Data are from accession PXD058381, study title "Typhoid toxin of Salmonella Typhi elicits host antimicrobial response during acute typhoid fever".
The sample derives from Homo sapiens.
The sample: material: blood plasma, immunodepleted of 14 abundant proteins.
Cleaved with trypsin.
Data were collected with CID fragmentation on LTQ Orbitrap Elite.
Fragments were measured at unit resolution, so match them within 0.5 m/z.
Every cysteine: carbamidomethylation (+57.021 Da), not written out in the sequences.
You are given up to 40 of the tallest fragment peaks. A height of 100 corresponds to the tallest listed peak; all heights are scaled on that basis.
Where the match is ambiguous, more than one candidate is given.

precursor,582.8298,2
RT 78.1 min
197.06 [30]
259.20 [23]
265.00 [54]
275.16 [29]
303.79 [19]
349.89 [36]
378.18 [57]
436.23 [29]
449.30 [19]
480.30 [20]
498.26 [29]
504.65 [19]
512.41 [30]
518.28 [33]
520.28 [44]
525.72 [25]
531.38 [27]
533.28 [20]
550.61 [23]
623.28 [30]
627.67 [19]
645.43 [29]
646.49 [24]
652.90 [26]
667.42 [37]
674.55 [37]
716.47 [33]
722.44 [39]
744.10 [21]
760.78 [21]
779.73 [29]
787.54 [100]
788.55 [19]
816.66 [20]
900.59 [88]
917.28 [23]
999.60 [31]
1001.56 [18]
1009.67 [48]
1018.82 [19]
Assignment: (+27.99)-HVLAAWALGAK
Conf.: 0.85
Formula: C55H85N15O13
Theoretical neutral mass: 1163.6451 Da
Matched intensity: 39%
Backbone bonds with an ion: 6 of 10
Residues whose order the peaks leave open: W6-L8, G9-K11
What each peak is: 265.00 is b2 | 275.16 is y3 | 378.18 is b3 | 449.30 is b4 | 520.28 is b5 | 645.43 is y6 | 716.47 is y7 | 787.54 is y8 | 788.55 is y8 isotope | 900.59 is y9 | 999.60 is y10